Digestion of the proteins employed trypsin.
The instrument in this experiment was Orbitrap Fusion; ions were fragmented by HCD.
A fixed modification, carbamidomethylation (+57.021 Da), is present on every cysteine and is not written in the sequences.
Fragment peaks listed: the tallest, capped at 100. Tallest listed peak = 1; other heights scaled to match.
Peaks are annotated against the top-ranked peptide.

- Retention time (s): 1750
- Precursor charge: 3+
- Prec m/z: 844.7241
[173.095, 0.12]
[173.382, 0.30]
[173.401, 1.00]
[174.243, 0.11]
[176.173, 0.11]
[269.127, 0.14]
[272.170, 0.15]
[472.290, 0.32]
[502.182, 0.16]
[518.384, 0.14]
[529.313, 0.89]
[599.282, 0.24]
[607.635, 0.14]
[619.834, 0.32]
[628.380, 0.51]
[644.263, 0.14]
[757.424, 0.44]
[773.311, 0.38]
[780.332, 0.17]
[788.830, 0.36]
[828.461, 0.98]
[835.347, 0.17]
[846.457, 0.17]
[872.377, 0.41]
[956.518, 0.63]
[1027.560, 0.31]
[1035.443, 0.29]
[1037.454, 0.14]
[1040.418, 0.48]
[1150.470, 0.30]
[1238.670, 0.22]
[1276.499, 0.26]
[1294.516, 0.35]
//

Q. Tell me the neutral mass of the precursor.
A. Neutral mass = 3 × (m/z − 1.00728) = 2531.150 Da.

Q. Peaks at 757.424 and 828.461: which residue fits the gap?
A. The distance between the peaks is 71.037, which fits the residue mass of alanine (A), 71.037.

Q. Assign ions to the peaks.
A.
- 472.290: y4
- 529.313: y5
- 628.380: y6
- 757.424: y7
- 828.461: y8
- 956.518: y9
- 1027.560: y10
- 619.834: y12 2+
- 644.263: b6
- 773.311: b7
- 872.377: b8
- 1035.443: b9
- 1150.470: b10
- 1294.516: b12
- 788.830: b15 2+
- 1276.499: b12-H2O
- 269.127: int(GPN)

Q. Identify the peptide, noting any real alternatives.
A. GCHFAAEVYDSGPNAQAEVGPVTR, 0.99

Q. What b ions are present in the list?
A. b6, b7, b8, b9, b10, b12 and b15.

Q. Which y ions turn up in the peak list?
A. y4, y5, y6, y7, y8, y9, y10 and y12.